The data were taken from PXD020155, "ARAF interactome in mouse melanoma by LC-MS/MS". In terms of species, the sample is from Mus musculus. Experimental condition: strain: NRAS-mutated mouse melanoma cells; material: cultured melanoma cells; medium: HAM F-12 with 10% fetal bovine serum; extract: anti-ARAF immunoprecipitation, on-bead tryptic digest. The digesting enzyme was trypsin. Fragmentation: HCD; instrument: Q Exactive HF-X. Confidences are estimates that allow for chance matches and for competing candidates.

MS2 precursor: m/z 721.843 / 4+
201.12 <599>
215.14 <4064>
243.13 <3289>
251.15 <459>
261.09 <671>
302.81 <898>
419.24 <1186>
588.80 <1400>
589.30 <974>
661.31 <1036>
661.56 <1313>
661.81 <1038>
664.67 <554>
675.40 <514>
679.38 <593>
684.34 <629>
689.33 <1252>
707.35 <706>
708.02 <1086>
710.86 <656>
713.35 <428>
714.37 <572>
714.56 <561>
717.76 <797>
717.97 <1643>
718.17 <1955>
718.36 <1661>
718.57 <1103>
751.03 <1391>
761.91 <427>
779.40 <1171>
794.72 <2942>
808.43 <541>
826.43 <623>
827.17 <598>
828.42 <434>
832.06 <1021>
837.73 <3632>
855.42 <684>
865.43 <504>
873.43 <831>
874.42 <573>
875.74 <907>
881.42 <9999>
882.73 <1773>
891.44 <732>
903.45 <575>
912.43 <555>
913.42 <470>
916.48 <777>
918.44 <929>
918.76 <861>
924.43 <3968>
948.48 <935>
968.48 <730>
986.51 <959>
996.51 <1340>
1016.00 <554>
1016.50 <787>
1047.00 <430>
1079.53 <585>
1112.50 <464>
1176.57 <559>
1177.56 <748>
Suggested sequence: LEMEMEAARHEHQVMLMRQDLMR
How sure: secure, 99%
Modified residues: none | Molecular formula: C118H198N38O36S5 | Explained intensity: 49% | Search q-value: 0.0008 | Observed mass: 2883.343 Da | Residues whose order the peaks leave open: A8-R9, H10-E11, Q13-D20, L21-R23
Ions assigned:
881.42 y21+++
215.14 a2
924.43 y22+++
837.73 y20+++
243.13 b2
794.72 y19+++
751.03 y18+++
419.24 y3
779.40 y12++
708.02 y17+++
661.31 y21++++
261.09 EM internal
710.86 y11++
684.34 y16+++
903.45 y14-H2O++
1176.57 y9-NH3
912.43 y14++